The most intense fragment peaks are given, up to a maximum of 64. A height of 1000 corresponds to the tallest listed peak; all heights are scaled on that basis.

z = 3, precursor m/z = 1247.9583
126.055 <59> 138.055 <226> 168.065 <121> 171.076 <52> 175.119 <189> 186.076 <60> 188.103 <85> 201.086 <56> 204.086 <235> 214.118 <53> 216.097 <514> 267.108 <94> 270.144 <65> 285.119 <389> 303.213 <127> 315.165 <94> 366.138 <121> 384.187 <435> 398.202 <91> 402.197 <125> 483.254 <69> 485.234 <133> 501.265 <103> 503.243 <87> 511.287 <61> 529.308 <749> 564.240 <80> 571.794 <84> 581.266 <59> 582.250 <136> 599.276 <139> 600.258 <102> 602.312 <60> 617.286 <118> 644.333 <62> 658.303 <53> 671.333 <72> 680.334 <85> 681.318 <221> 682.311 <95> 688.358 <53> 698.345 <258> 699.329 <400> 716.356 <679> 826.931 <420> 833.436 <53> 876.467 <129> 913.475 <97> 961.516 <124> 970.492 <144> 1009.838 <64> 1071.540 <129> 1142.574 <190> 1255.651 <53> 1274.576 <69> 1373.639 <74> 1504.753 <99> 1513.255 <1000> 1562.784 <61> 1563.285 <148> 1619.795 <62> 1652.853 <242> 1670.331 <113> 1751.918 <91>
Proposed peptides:
1) NTSVTNVPNMSQMQTSVGIVPTQAIATGPTADPEKR via the M+1 peak 0.90
PTMs: none; Theoretical neutral mass: 3739.8509 Da; Protein: CREB-binding protein (CREBBP, Q92793); Protein positions: 316-351; Precursor neutral mass: 3740.853 Da (M+1 peak); Residues the ladder does not order: N1-T2, S3-V4, P8-V17, G18-I19, P21-A24, P29-A31, P33-E34
Peak labels:
ion	m/z
y1	175.119
a2	188.103
internal NV	214.118
b2	216.097
internal PTA	270.144
b3-H2O	285.119
y2	303.213
internal VTN	315.165
b4-H2O	384.187
internal PTQA	398.202
b4	402.197
b5-H2O	485.234
b5	503.243
internal PTQAI	511.287
y4	529.308
y11++	571.794
b6-H2O	599.276
b6-NH3	600.258
b6	617.286
y5	644.333
a7	688.358
b7-H2O	698.345
b7-NH3	699.329
b7	716.356
y16++	826.931
y17++	876.467
y8	913.475
y19++	961.516
y9	970.492
y10	1071.540
y11	1142.574
y12	1255.651
y29++	1513.255
y30++	1562.784
y30++ isotope	1563.285
y31++	1619.795
y16	1652.853
y32++	1670.331
y17	1751.918

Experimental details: Species: Homo sapiens. Experimental condition: method: strong cation exchange fractionation; extract: strong cation exchange peptide fraction; fraction: SCX fraction 3. Proteolysis: trypsin. The method of fragmentation was HCD.